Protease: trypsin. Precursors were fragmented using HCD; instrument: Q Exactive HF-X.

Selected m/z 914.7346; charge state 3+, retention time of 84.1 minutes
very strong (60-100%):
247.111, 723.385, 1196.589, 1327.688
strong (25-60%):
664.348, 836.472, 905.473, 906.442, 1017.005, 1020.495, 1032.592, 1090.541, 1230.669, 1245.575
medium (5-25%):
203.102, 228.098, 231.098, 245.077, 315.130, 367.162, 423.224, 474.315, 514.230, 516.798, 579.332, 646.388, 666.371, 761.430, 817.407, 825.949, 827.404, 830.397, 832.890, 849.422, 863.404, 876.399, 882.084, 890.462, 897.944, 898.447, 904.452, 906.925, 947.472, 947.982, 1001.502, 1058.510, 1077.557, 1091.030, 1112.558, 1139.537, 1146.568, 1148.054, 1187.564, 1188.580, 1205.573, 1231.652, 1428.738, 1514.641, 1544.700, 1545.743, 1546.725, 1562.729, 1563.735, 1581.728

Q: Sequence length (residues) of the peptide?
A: 26 amino acid residues.

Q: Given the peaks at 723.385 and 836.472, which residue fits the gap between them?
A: The step is 113.087; leucine or isoleucine (L/I) has residue mass 113.084 and matches it.

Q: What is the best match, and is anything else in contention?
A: GPPDFS[+79.9663]S[+79.9663]DEER[+6.0201]EPTPVLGSGAAAAGR[+6.0201]
Probability: 99%

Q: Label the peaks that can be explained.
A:
* 723.385 = y9
* 1032.592 = y12
* 836.472 = y10
* 1245.575 = y24-H3PO4++
* 666.371 = y8
* 947.982 = y19++
* 890.462 = y18++
* 516.798 = y12++
* 1139.537 = y22-H3PO4++
* 579.332 = y7
* 882.084 = prec-H3PO4+++
* 825.949 = y17++
* 367.162 = b4
* 514.230 = b5
* 761.430 = y16++

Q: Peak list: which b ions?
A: b4 and b5.

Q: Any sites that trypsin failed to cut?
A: No.

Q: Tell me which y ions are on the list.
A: y7, y8, y9, y10, y12, y16, y17, y18 and y19.